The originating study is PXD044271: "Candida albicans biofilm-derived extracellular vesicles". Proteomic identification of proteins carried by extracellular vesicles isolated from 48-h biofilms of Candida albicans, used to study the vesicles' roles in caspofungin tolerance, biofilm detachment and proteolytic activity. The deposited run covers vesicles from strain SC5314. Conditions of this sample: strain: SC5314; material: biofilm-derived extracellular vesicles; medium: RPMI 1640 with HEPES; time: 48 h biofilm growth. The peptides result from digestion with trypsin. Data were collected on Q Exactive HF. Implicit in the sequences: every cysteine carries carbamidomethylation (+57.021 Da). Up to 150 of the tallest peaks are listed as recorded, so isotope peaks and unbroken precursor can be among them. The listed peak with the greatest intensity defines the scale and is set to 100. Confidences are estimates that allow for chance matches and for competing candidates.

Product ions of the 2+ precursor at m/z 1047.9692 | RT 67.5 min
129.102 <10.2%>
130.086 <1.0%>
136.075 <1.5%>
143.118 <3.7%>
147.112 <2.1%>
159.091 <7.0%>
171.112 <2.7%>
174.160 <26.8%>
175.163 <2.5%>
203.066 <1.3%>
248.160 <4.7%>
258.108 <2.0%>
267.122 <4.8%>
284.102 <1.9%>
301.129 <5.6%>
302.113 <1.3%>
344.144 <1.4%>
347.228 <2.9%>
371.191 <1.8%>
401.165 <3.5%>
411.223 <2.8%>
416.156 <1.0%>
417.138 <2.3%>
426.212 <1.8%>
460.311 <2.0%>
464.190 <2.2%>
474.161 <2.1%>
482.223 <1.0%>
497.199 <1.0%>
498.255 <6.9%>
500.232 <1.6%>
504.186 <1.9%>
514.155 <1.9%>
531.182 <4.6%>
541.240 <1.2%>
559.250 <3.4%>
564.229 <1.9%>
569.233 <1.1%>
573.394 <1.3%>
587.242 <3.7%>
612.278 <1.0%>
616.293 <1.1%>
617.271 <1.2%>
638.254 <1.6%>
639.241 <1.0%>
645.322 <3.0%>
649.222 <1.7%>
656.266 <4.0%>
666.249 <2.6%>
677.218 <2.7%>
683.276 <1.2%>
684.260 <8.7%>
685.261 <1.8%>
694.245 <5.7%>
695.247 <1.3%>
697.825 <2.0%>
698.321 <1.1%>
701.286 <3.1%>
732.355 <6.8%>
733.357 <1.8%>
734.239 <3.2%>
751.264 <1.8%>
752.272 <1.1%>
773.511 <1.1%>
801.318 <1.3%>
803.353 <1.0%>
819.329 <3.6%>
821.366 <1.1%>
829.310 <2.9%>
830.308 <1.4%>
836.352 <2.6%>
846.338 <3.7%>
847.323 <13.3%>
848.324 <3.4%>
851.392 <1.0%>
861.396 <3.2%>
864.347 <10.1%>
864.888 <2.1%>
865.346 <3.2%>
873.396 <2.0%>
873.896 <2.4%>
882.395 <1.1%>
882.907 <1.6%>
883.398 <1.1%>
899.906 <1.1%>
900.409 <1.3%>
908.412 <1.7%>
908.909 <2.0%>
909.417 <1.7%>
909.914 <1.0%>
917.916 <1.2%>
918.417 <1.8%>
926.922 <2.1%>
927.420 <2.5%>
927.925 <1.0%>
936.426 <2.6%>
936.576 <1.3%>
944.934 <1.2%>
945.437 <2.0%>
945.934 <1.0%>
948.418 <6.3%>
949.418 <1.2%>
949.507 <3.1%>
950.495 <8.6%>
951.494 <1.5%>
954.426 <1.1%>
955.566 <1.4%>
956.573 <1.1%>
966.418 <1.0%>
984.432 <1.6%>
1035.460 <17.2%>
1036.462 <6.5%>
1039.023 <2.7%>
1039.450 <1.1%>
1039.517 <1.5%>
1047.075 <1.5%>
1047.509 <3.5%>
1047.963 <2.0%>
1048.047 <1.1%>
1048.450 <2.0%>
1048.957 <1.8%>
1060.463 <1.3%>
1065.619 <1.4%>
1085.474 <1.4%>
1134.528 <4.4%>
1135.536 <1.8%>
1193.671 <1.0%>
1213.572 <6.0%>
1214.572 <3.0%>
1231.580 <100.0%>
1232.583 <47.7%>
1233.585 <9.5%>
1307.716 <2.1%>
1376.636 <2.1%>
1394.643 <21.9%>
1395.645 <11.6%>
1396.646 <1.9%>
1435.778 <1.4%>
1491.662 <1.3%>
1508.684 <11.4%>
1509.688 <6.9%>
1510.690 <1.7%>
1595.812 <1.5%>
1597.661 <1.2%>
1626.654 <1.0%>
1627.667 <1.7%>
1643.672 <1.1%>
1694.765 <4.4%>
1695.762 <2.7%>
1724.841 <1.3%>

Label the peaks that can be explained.
129.10: y1-H2O; 130.09: y1-NH3; 136.08: immonium Y; 143.12: a2; 147.11: y1; 159.09: immonium W; 171.11: b2; 248.16: y2; 301.13: internal WN; 302.11: internal DW; 344.14: internal LN(+0.98)D; 371.19: internal PVSS; 401.17: b4; 411.22: y3; 416.16: internal DWN; 417.14: internal N(+0.98)DW; 464.19: internal WNY; 498.26: y4; 500.23: internal PVSSE; 531.18: internal N(+0.98)DWN; 559.25: y10-NH3^2; 569.23: b5-H2O; 587.24: b5; 616.29: y11^2; 645.32: y5; 683.28: b6-H2O; 684.26: b6-NH3; 685.26: b6-NH3 iso1; 697.83: y12^2; 698.32: y12^2 iso1; 701.29: b6; 732.36: y6; 733.36: y6 iso1; 836.35: a7; 846.34: b7-H2O; 847.32: b7-NH3; 848.32: b7-NH3 iso1; 861.40: y7; 864.35: b7; 865.35: b7 iso1; 1035.46: y9; 1036.46: y9 iso1; 1039.45: precursor-NH3^2; 1047.96: precursor^2; 1060.46: b9; 1134.53: y10; 1135.54: y10 iso1; 1213.57: y11-H2O; 1214.57: y11-H2O iso1; 1231.58: y11; 1232.58: y11 iso1; 1233.59: y11 iso2; 1376.64: y12-H2O; 1394.64: y12; 1395.65: y12 iso1; 1396.65: y12 iso2; 1491.66: y13-NH3; 1508.68: y13; 1509.69: y13 iso1; 1510.69: y13 iso2; 1694.77: y14; 1695.76: y14 iso1

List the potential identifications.
  GLN(+0.98)DWNYPVSSESFSYTK, 0.98